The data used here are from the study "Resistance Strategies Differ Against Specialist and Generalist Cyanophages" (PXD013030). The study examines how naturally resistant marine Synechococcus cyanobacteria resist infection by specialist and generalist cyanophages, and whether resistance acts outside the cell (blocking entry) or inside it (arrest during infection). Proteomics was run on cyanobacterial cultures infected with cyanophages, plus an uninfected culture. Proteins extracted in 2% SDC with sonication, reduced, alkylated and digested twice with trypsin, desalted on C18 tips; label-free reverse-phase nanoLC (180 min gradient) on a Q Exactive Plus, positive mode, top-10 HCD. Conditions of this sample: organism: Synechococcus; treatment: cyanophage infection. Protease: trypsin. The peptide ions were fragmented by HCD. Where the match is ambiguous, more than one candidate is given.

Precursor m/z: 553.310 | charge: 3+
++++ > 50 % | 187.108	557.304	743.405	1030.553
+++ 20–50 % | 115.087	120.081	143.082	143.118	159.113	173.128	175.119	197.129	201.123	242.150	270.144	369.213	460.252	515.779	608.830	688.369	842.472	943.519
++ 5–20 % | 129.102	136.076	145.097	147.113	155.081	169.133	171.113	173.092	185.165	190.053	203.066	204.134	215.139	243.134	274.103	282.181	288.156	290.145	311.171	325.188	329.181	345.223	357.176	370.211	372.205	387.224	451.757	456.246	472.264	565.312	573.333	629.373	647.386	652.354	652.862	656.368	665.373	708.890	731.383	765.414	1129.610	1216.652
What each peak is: [(175.119, "y1"), (290.145, "y2"), (460.252, "y4"), (557.304, "y5"), (743.405, "y6"), (372.205, "y6^2"), (842.472, "y7"), (943.519, "y8"), (472.264, "y8^2"), (1030.553, "y9"), (515.779, "y9^2"), (1129.610, "y10"), (565.312, "y10^2"), (1216.652, "y11"), (608.830, "y11^2"), (665.373, "y12^2"), (708.890, "y13^2"), (143.082, "b2"), (242.150, "b3"), (329.181, "b4"), (311.171, "b4-18"), (115.087, "a2"), (143.118, "internal-AV-28"), (159.113, "internal-VS-28"), (171.113, "internal-AV"), (173.128, "internal-SL-28"), (187.108, "internal-VS"), (201.123, "internal-SL"), (270.144, "internal-SLS-18"), (288.156, "internal-SLS"), (369.213, "internal-TVK(cm)-18"), (387.224, "internal-TVK(cm)"), (370.211, "internal-TVK(cm)-18 iso1")]
Peptide call: AAVSLSVSTVK(cm)PLGDR
Certainty: 75%
Alternatives: nothing close